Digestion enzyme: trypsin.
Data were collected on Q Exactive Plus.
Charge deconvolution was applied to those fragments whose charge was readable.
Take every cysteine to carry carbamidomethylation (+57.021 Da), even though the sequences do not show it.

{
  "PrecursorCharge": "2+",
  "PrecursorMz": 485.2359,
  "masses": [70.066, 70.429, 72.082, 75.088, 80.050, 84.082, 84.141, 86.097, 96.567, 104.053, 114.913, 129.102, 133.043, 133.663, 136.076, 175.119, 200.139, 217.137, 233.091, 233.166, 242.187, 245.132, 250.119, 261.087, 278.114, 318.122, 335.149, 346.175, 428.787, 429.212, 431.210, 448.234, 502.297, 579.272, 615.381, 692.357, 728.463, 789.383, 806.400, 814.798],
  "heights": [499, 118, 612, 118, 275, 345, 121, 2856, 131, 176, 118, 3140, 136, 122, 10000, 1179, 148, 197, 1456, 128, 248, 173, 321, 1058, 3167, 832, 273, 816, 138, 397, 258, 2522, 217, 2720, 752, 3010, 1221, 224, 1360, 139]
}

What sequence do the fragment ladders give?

The neutral mass is 968.457 Da for the 2+ precursor at m/z 485.2359.

In the y series, reading runs from the C-terminus and begins at water plus a proton (19.018):
y1 175.119: +156.101 = R
y2 335.149: +160.030 = C(+57.02)
y3 448.234: +113.085 = L/I
y4 579.272: +131.038 = M
y5 692.357: +113.085 = L/I
y6 806.400: +114.043 = N
Last y -> MH+ (whole peptide): 163.06 = Y

Peptide: YNLMLCR | calculated mass: 968.457 Da. The ladders do not distinguish L from I.

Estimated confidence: high, 99%
What each peak is: 86.097: imm(L/I), 104.053: imm(M), 133.043: imm(C(cam)), 136.076: imm(Y), 175.119: y1, 217.137: int. LM-CO, 245.132: int. LM, 250.119: a2, 261.087: b2-NH3, 278.114: b2, 318.122: y2-NH3, 335.149: y2, 431.210: y3-NH3, 448.234: y3, 579.272: y4, 692.357: y5, 806.400: y6